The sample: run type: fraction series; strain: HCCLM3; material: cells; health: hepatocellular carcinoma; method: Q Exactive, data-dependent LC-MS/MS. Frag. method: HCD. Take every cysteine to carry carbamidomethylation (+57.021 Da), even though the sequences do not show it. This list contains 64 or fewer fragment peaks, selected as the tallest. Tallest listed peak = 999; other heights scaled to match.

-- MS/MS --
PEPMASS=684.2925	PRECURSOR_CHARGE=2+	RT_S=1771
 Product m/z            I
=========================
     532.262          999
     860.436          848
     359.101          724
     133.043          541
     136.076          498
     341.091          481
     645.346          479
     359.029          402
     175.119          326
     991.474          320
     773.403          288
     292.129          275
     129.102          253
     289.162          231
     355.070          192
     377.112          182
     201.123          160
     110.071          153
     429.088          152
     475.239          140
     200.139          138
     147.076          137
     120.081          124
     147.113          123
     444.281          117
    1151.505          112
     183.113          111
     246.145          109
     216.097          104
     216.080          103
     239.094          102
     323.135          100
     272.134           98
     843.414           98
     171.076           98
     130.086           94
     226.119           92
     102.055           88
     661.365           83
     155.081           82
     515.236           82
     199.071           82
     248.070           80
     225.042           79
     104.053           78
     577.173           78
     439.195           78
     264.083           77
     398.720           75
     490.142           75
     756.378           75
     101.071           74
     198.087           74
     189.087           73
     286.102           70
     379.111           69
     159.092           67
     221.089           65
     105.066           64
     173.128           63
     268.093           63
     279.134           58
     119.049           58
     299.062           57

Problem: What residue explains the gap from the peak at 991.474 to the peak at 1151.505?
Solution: Difference 160.031, in line with cysteine (C) with carbamidomethylation (residue mass 160.031).

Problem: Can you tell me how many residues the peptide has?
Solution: Its length is 11 residues.

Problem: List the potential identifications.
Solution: ESCMSQIGWNR (high, 99%)

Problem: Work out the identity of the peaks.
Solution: Q immonium = 101.071, a1 = 102.055, M immonium = 104.053, C(cam) immonium = 133.043, W immonium = 159.092, y1 = 175.119, a2 = 189.087, int(SQ-H2O) = 198.087, b2-H2O = 199.071, int(SQ) = 216.097, int(SC) = 248.070, y2-NH3 = 272.134, y2 = 289.162, b3-H2O = 359.101, b3 = 377.112, int(SCM) = 379.111, y3 = 475.239, b4-H2O = 490.142, y4-NH3 = 515.236, y4 = 532.262, b5-H2O = 577.173, y5 = 645.346, y6-NH3 = 756.378, y6 = 773.403, y7-NH3 = 843.414, y7 = 860.436, y8 = 991.474, y9 = 1151.505

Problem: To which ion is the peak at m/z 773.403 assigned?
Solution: The signal at m/z 773.403 is annotated y6: the last 6 residues (QIGWNR), charge 1+.

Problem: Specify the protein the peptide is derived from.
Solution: Glucose-6-phosphate 1-dehydrogenase (G6PD, P11413), residues 156 to 166.